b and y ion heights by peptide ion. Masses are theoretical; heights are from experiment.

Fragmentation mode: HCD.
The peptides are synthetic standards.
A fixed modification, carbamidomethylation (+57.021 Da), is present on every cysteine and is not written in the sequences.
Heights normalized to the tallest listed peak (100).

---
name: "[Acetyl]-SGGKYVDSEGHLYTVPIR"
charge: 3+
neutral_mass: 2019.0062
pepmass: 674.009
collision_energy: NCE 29
mass: [175.119,372.188,385.256,484.324,499.793,528.303,535.251,580.254,585.372,634.320,636.341,636.796,693.854,718.328,743.388,748.435,824.920,861.519,1022.443,1055.600]
rel_int: [16.0,6.0,22.0,13.0,14.0,7.0,11.0,75.0,41.0,6.0,23.0,25.0,16.0,6.0,17.0,100.0,37.0,56.0,18.0,7.0]
ann: ["y1","b4","y3","y4","y8^2+","y9^2+","b5","b11^2+","y5","b6","y11^2+","b12^2+","y12^2+","b13^2+","y13^2+","y6","y14^2+","y7","b10","y9"]

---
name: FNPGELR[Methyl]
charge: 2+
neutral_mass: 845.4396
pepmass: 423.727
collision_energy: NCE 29
mass: [189.135,262.119,293.171,302.219,350.193,431.261,488.283,585.336,699.378]
rel_int: [7.0,17.0,51.0,13.0,1.0,4.0,22.0,100.0,3.0]
ann: ["y1","b2","y5^2+","y2","y6^2+","y3","y4","y5","y6"]

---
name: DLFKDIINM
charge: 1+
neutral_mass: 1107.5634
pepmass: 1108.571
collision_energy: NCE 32
mass: [229.118,264.101,376.187,504.282,619.309,732.393,733.391,845.477,880.460,959.520]
rel_int: [29.0,3.0,13.0,23.0,100.0,56.0,8.0,13.0,2.0,3.0]
ann: ["b2","y2","b3","b4","b5","b6","y6","b7","y7","b8"]

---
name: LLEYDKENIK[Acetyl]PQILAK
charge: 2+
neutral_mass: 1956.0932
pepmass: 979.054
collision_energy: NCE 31
mass: [147.113,218.150,227.175,331.234,356.218,444.318,519.281,634.308,644.843,662.403,669.429,719.917,762.403,801.448,839.535,865.970,891.446,922.512,952.619,1005.489,1066.662,1118.573,1195.704,1288.678,1323.799,1438.826,1601.890]
rel_int: [14.0,19.0,36.0,26.0,20.0,8.0,3.0,4.0,5.0,12.0,100.0,4.0,4.0,12.0,34.0,12.0,17.0,10.0,12.0,13.0,19.0,21.0,27.0,49.0,5.0,12.0,4.0]
ann: ["y1","y2","b2","y3","b3","y4","b4","b5","b10^2+","y11^2+","y6","y12^2+","b6","y13^2+","y7","y14^2+","b7","y15^2+","y8","b8","y9","b9","y10","b10","y11","y12","y13"]

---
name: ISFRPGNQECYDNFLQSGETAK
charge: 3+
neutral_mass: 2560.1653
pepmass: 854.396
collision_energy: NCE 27
mass: [147.113,201.123,218.150,319.198,360.680,386.709,417.222,448.240,450.738,490.756,504.293,505.262,515.259,547.777,592.294,595.275,658.367,676.806,686.823,720.352,734.320,766.838,772.410,791.341,833.436,864.875,900.469,921.417,980.505,985.447,1028.963,1029.511,1094.548,1107.498,1121.995,1172.519,1181.032,1189.542,1208.037,1209.575,1224.548,1352.605,1372.638,1467.632,1532.669,1581.675,1661.711,1728.744,1841.828]
rel_int: [9.0,11.0,9.0,20.0,2.0,1.0,4.0,6.0,13.0,2.0,49.0,25.0,19.0,1.0,69.0,22.0,2.0,9.0,2.0,77.0,18.0,4.0,14.0,28.0,100.0,58.0,17.0,7.0,32.0,5.0,2.0,38.0,24.0,5.0,2.0,7.0,9.0,17.0,2.0,31.0,13.0,7.0,16.0,7.0,7.0,4.0,2.0,3.0,2.0]
ann: ["y1","b2","y2","y3","y7^2+","b7^2+","y8^2+","y4","b8^2+","y9^2+","b4","y5","b9^2+","y10^2+","y6","b10^2+","b6","b11^2+","y12^2+","y7","b12^2+","y13^2+","b7","b13^2+","y8","b14^2+","b8","b15^2+","y9","b16^2+","b17^2+","b9","y10","y19^2+","b19^2+","b20^2+","y20^2+","b10","b21^2+","y11","y21^2+","b11","y12","b12","y13","b13","y14","b14","b15"]

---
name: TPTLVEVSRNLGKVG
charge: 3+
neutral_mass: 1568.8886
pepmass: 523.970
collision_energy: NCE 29
mass: [175.108,199.108,294.179,300.155,303.203,360.224,413.239,415.746,465.280,492.280,512.308,529.801,549.301,579.336,605.843,634.354,635.878,641.350,686.401,698.401,734.928,830.484,929.553,983.552,1058.595,1157.664]
rel_int: [24.1,57.4,5.6,13.0,5.6,5.6,9.3,3.7,27.8,22.2,11.1,48.1,3.7,100.0,1.9,5.6,61.1,3.7,96.3,9.3,22.2,5.6,3.7,11.1,7.4,5.6]
ann: ["y2","b2","y6^2+","b3","y3","y4","b4","y8^2+","y9^2+","b9^2+","b5","y10^2+","b10^2+","y11^2+","b11^2+","b12^2+","y12^2+","b6","y13^2+","b13^2+","y14^2+","y8","y9","b9","y10","y11"]

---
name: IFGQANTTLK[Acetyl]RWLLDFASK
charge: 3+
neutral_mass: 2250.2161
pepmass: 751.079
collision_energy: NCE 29
mass: [147.113,234.145,261.160,305.182,318.181,446.240,452.250,567.277,568.317,653.369,680.361,709.911,729.896,760.435,793.445,810.959,867.981,903.499,967.528,979.525,996.039,1069.573]
rel_int: [3.0,8.0,22.0,5.0,4.0,2.0,14.0,5.0,3.0,3.0,6.0,1.0,1.0,8.0,1.0,7.0,16.0,33.0,8.0,3.0,100.0,29.0]
ann: ["y1","y2","b2","y3","b3","b4","y4","y5","y9^2+","y10^2+","y6","y11^2+","b12^2+","y12^2+","y7","y13^2+","y14^2+","y15^2+","y16^2+","y8","y17^2+","y18^2+"]

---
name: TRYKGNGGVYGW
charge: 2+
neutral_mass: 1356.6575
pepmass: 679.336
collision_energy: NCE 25
mass: [205.097,258.156,262.119,421.219,425.182,467.249,548.780,577.291,606.336,638.293,720.379,777.400,809.358,834.422,933.490,1096.553,1153.575]
rel_int: [32.0,9.0,41.0,6.0,48.0,28.0,98.0,55.0,9.0,5.0,13.0,9.0,12.0,11.0,100.0,30.0,14.0]
ann: ["y1","b2","y2","b3","y3","b9^2+","b10^2+","b11^2+","b5","y6","b6","b7","y8","b8","b9","b10","b11"]

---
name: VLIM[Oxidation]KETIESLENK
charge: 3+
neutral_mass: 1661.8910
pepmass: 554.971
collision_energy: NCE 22
mass: [213.160,261.156,326.244,360.182,390.198,416.236,416.724,472.778,473.279,503.282,537.299,580.815,590.314,595.817,637.357,669.334,719.357,725.877,730.417,782.419,831.464,933.489,944.549,1062.531,1190.626]
rel_int: [23.0,5.0,2.0,2.0,3.0,4.0,4.0,4.0,4.0,4.0,5.0,2.0,16.0,3.0,1.0,17.0,24.0,100.0,1.0,18.0,9.0,2.0,3.0,1.0,2.0]
ann: ["b2","y2","b3","y6^2+","y3","b7^2+","y7^2+","b8^2+","b4","y4","b9^2+","b10^2+","y5","y10^2+","b11^2+","y11^2+","y6","y12^2+","b6","y13^2+","b7","y8","b8","y9","y10"]

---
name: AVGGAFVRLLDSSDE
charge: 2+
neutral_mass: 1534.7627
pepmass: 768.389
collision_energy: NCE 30
mass: [148.060,171.113,228.134,263.087,285.156,350.119,356.193,379.719,437.151,503.261,517.262,550.317,552.178,602.330,665.262,683.336,758.431,778.346,871.515,934.448,984.599,1033.516,1099.626,1180.584,1186.658,1251.622,1273.690,1308.643,1365.664,1388.717]
rel_int: [45.0,78.0,17.0,90.0,19.0,27.0,19.0,1.0,15.0,14.0,1.0,2.0,15.0,3.0,5.0,1.0,16.0,4.0,13.0,28.0,41.0,35.0,36.0,43.0,15.0,13.0,15.0,13.0,100.0,8.0]
ann: ["y1","b2","b3","y2","b4","y3","b5","b8^2+","y4","b6","y9^2+","b11^2+","y5","b7","y6","y13^2+","b8","y7","b9","y8","b10","y9","b11","y10","b12","y11","b13","y12","y13","b14"]

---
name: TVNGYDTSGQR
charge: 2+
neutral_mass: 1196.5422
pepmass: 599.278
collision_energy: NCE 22
mass: [175.119,201.123,315.166,360.199,372.188,447.231,499.220,535.251,548.279,548.755,650.278,663.306,751.326,826.369,883.390,997.433]
rel_int: [3.0,56.0,13.0,6.0,7.0,8.0,77.0,5.0,11.0,7.0,4.0,35.0,1.0,15.0,31.0,100.0]
ann: ["y1","b2","b3","y3","b4","y4","y9^2+","b5","y5","y10^2+","b6","y6","b7","y7","y8","y9"]

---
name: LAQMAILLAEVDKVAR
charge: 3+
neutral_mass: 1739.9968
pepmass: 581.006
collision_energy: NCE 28
mass: [175.119,185.128,246.156,313.187,344.211,408.732,444.251,473.319,500.793,515.265,557.335,588.346,613.877,628.349,649.396,687.415,714.916,741.433,778.945,814.464,816.457,887.495,1000.579,1113.663,1226.747,1297.784]
rel_int: [2.0,30.0,1.0,25.0,1.0,3.0,13.0,5.0,23.0,6.0,49.0,6.0,36.0,3.0,69.0,6.0,100.0,1.0,92.0,58.0,12.0,25.0,16.0,10.0,2.0,2.0]
ann: ["y1","b2","y2","b3","y6^2+","y7^2+","y8^2+","y4","y9^2+","b5","y10^2+","y5","y11^2+","b6","y12^2+","y6","y13^2+","b7","y14^2+","y15^2+","y7","y8","y9","y10","y11","y12"]